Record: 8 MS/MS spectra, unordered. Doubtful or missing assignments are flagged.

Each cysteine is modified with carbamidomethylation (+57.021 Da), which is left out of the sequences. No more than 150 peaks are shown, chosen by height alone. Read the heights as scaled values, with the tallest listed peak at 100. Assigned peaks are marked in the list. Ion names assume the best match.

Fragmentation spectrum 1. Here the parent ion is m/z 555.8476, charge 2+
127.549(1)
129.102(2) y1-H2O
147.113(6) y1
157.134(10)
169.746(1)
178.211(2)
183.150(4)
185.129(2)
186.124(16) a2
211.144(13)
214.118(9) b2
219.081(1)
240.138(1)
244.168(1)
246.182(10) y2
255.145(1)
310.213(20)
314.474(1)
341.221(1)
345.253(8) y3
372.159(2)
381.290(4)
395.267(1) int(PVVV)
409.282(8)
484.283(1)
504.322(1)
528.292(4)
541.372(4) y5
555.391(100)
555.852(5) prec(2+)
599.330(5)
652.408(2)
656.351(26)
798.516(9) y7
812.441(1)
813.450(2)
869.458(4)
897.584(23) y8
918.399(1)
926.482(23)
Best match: NVVEKPVVVK (highly likely, 90%)

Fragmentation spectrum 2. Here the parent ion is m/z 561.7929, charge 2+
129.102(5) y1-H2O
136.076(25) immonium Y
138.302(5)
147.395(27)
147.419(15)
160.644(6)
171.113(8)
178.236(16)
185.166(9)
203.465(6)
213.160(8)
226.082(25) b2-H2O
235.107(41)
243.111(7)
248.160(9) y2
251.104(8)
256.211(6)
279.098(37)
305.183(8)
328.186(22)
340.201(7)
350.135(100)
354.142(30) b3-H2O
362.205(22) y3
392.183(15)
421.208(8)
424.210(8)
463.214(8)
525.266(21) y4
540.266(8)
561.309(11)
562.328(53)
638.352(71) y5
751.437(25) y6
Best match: ENQILYNTK (almost certain, 98%)

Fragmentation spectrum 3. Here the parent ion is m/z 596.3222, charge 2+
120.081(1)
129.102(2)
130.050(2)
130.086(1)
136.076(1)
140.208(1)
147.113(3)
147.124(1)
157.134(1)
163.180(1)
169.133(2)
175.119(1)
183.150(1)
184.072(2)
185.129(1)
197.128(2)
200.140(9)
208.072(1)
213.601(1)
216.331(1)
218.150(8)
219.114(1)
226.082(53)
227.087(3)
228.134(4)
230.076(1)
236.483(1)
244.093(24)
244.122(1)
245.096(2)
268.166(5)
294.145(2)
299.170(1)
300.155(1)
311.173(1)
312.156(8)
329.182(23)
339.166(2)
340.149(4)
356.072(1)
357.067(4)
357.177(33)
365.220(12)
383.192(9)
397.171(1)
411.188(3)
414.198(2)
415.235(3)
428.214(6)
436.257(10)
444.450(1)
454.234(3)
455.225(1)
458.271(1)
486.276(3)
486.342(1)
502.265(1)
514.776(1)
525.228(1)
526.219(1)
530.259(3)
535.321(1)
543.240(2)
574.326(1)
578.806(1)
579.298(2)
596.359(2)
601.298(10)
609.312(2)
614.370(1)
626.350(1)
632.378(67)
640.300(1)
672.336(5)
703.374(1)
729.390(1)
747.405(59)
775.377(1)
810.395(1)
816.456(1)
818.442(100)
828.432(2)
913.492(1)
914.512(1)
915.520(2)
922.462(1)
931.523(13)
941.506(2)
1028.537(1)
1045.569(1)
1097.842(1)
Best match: no peptide assigned

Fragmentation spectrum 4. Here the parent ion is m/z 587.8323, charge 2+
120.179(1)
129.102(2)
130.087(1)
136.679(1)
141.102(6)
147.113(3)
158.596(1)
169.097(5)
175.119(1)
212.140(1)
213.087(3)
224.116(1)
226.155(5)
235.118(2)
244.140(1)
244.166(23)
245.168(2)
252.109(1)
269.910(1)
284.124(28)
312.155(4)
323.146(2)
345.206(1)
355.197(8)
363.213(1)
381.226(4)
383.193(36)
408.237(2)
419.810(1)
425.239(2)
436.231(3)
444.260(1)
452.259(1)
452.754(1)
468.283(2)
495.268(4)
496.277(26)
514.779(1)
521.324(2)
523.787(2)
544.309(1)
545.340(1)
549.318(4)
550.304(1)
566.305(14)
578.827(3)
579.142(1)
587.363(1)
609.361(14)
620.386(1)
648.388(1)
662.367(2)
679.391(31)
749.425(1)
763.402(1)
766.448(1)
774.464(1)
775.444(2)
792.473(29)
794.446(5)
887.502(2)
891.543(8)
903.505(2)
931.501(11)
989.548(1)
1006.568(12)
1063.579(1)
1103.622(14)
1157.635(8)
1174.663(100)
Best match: no confident match

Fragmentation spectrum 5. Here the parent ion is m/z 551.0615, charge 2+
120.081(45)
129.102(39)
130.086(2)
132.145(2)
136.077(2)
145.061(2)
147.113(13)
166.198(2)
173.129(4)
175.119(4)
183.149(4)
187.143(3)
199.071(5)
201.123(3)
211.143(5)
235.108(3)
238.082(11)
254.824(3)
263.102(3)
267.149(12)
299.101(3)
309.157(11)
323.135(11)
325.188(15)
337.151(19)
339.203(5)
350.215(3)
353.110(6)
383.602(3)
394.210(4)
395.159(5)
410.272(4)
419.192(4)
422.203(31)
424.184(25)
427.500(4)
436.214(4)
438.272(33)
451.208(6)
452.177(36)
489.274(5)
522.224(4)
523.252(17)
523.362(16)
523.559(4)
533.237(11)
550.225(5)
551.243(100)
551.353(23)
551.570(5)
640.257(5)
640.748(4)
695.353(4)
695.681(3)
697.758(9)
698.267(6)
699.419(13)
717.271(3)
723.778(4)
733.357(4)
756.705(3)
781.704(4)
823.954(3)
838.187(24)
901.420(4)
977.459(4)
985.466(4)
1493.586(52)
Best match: no reliable match

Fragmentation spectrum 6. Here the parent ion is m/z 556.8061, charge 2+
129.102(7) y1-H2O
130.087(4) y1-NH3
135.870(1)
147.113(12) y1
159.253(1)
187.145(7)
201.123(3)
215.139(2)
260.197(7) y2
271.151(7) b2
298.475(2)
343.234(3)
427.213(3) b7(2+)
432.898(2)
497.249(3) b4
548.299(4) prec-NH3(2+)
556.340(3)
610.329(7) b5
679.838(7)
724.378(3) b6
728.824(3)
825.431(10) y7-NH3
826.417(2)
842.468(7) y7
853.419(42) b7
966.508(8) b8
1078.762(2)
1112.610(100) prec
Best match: NRPEINELK (highly likely, 95%)

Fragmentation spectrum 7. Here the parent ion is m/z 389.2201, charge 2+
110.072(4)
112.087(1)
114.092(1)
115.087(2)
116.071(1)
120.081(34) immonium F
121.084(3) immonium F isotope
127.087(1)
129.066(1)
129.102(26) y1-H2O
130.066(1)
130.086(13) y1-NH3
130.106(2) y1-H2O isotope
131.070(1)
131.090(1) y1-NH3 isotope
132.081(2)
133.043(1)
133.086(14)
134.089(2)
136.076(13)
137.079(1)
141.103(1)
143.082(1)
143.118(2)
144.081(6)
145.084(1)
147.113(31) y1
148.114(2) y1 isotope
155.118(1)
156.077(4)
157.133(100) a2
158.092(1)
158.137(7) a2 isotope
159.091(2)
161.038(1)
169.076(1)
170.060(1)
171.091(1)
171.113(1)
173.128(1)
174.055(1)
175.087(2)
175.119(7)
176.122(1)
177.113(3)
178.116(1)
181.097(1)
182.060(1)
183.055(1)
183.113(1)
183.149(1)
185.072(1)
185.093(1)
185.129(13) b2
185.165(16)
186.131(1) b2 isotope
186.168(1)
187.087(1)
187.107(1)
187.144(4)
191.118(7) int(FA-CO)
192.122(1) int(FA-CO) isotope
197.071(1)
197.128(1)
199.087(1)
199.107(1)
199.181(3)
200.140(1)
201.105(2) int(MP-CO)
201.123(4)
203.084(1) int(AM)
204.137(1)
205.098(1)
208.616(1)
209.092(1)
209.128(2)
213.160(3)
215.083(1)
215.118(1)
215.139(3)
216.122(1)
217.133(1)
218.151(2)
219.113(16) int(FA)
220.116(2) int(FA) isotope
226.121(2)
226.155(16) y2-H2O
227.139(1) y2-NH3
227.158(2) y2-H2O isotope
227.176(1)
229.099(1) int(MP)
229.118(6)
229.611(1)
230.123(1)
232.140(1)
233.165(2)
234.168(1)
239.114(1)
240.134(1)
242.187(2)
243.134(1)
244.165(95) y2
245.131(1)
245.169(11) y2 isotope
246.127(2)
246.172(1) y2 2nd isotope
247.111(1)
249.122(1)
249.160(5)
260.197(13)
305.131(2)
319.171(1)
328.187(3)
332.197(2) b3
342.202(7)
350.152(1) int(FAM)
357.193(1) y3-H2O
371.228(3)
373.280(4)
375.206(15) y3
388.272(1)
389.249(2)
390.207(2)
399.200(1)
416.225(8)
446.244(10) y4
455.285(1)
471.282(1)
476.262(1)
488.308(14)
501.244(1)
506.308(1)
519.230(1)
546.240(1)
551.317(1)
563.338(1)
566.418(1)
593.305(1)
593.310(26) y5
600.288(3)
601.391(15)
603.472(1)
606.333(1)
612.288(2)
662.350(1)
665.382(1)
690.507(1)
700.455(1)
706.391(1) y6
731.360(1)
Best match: AIFAMPK (more likely than not, 70%)

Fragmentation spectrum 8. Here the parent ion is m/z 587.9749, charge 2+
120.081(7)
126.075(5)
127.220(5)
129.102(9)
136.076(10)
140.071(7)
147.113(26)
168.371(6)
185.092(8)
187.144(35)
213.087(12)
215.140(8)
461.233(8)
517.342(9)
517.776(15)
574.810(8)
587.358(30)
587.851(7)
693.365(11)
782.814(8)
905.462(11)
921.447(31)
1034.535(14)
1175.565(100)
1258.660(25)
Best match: no peptide assigned

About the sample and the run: The study covers Spodoptera frugiperda and Trichoplusia ni. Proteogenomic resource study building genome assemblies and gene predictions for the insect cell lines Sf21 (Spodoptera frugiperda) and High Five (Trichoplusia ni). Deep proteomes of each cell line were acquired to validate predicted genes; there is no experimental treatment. The enzyme used for digestion was trypsin. Where isotope peaks gave a fragment's charge, it was converted to its singly charged m/z.